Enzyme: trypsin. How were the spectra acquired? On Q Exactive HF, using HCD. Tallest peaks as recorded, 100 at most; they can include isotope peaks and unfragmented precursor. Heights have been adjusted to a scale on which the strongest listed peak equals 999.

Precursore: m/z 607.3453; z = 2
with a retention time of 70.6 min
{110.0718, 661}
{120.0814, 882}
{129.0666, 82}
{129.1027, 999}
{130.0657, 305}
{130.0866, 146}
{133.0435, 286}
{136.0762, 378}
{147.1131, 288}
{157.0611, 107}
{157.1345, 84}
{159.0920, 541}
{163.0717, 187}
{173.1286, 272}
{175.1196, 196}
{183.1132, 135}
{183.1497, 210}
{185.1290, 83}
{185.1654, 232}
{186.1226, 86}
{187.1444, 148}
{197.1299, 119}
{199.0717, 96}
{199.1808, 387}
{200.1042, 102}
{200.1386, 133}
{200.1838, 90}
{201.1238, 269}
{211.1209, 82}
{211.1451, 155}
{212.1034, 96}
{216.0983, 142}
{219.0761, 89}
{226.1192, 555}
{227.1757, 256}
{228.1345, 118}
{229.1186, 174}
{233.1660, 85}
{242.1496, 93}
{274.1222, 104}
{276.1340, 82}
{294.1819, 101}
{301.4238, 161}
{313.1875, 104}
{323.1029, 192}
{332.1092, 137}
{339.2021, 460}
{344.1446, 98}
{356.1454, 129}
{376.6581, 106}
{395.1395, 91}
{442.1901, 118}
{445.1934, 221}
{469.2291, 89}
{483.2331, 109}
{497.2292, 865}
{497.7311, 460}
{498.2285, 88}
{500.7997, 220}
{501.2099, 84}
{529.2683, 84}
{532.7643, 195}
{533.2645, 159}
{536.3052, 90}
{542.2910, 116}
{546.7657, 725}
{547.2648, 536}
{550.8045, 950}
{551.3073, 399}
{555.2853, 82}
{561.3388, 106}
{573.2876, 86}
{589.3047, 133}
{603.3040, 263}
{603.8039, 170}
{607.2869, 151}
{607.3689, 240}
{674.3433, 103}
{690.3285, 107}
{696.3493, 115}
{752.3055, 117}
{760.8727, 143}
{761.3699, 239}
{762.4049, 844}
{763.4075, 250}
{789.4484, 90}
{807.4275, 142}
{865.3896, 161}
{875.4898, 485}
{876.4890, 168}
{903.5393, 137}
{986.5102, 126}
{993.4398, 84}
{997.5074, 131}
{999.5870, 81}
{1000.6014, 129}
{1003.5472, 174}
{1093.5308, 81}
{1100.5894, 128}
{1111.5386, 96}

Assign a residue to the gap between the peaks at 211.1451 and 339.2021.
The difference is 128.0570, which corresponds to glutamine (Q), residue mass 128.0586.

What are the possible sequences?
IPQLPEELFK
Certainty: very strong, 99%

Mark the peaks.
y1-H2O 129.1027 | y9++ 550.8045 | imm F 120.0814 | y6 762.4049 | y7 875.4898 | b3 339.2021 | y9++ isotope 551.3073 | y1 147.1131 | y6 isotope 763.4075 | a2 183.1497 | y8 1003.5472 | y7 isotope 876.4890 | b2 211.1451 | y1-NH3 130.0866 | b7 807.4275 | int(PEE) 356.1454 | y9-NH3++ 542.2910 | y2 294.1819 | y4 536.3052 | int(LPEE) 469.2291

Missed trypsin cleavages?
No.

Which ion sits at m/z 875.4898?
Ion y7 is the peak at m/z 875.4898: the last 7 residues (LPEELFK), charge 1+.

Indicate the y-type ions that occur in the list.
y1, y2, y4, y6, y7, y8 and y9.